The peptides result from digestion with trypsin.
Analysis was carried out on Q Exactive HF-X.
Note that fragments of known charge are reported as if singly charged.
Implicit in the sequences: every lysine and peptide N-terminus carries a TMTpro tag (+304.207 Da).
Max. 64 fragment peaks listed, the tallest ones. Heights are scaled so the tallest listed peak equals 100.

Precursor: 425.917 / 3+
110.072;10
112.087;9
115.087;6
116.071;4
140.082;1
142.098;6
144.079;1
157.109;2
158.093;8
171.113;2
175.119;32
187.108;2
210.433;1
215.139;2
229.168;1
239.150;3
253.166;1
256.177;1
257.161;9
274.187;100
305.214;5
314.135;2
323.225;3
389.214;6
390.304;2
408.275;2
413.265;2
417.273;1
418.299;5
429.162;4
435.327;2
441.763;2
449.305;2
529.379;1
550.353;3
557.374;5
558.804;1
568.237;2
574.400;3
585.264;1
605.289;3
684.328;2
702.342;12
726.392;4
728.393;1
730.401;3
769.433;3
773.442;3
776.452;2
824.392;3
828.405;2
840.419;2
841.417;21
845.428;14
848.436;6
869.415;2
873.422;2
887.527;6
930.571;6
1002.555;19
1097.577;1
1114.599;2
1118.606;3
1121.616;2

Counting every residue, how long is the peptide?
8 residues.

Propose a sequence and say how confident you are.
LRPTDN[Deamidated]VR
How sure: secure

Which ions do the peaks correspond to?
112.087 is R-NH3 immonium; 157.109 is y1-H2O; 158.093 is y1-NH3; 175.119 is y1; 256.177 is y2-H2O; 257.161 is y2-NH3; 274.187 is y2; 305.214 is whole tag; 314.135 is internal PTD; 389.214 is y3; 390.304 is a1; 418.299 is b1; 429.162 is internal PTDN[Deamidated]; 557.374 is b2-NH3; 574.400 is b2; 605.289 is y5; 684.328 is y6-H2O; 702.342 is y6; 841.417 is y7-NH3; 887.527 is b5; 1002.555 is b6